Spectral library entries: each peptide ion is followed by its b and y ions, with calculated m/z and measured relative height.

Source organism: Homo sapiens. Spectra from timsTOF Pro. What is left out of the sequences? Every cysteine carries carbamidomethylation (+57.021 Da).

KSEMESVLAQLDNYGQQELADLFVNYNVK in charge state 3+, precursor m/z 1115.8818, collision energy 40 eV
360.224	356 (y_3)
523.287	372 (y_4)
605.260	381 (b_5)
637.330	372 (y_5)
736.399	787 (y_6)
776.904	906 (y_13^2+)
791.360	762 (b_7)
804.882	770 (b_14^2+)
869.444	923 (y_15^2+)
883.467	356 (y_7)
904.444	449 (b_8)
961.452	677 (b_17^2+)
1025.973	838 (b_18^2+)
1065.510	508 (y_18^2+)
1082.515	787 (b_19^2+)
1103.540	381 (b_10)
1111.578	271 (y_9)
1182.615	322 (y_10)
1216.624	330 (b_11)
1221.600	999 (y_21^2+)
1305.623	610 (b_23^2+)
1608.757	76 (b_14)

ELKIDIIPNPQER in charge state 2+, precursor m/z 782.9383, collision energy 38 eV
371.229	950 (b_3)
484.313	910 (b_4)
529.273	779 (y_4)
599.340	471 (b_5)
643.316	593 (y_5)
712.424	682 (b_6)
740.369	999 (y_6)
825.508	609 (b_7)
853.453	641 (y_7)
966.537	479 (y_8)
1036.604	292 (b_9)
1081.564	877 (y_9)
1194.648	617 (y_10)

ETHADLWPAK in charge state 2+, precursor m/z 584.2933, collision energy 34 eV
368.156	882 (b_3)
439.194	96 (b_4)
501.282	733 (y_4)
554.221	999 (b_5)
614.366	457 (y_5)
667.305	627 (b_6)
729.393	648 (y_6)
800.430	967 (y_7)
853.384	946 (b_7)
937.489	712 (y_8)

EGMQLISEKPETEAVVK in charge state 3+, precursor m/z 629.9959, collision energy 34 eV
246.181	411 (y_2)
318.112	164 (b_3)
416.287	392 (y_4)
446.170	322 (b_4)
500.787	999 (y_9^2+)
559.254	506 (b_5)
608.825	613 (y_11^2+)
646.377	639 (y_6)
665.367	576 (y_12^2+)
721.909	544 (y_13^2+)
775.420	373 (y_7)
785.938	487 (y_14^2+)
872.472	303 (y_8)
879.969	658 (y_16^2+)
1000.567	468 (y_9)
1216.642	215 (y_11)

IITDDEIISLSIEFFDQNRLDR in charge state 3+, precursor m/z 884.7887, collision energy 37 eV
328.223	653 (b_3)
443.250	470 (b_4)
558.277	385 (b_5)
670.323	561 (y_10^2+)
687.320	379 (b_6)
800.404	542 (b_7)
801.433	333 (y_6)
826.923	457 (y_13^2+)
870.439	783 (y_14^2+)
913.488	529 (b_8)
926.981	372 (y_15^2+)
983.523	725 (y_16^2+)
1048.045	477 (y_17^2+)
1105.558	268 (y_18^2+)
1163.072	372 (y_19^2+)
1213.595	999 (y_20^2+)
1270.137	536 (y_21^2+)

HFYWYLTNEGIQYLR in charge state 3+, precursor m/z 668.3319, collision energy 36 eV
285.135	439 (b_2)
288.203	294 (y_2)
448.198	384 (b_3)
451.266	664 (y_3)
506.240	682 (b_7^2+)
579.325	574 (y_4)
627.783	280 (b_9^2+)
634.277	651 (b_4)
692.409	330 (y_5)
749.430	642 (y_6)
797.341	999 (b_5)
878.473	316 (y_7)
910.425	353 (b_6)
992.516	212 (y_8)
1093.564	430 (y_9)
1125.515	154 (b_8)

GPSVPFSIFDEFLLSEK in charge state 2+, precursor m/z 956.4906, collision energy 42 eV
341.182	617 (b_4)
363.187	900 (y_3)
476.271	715 (y_4)
585.303	925 (b_6)
589.356	679 (y_5)
736.424	999 (y_6)
932.488	654 (b_9)
1127.562	247 (y_9)
1327.678	284 (y_11)
1571.799	888 (y_13)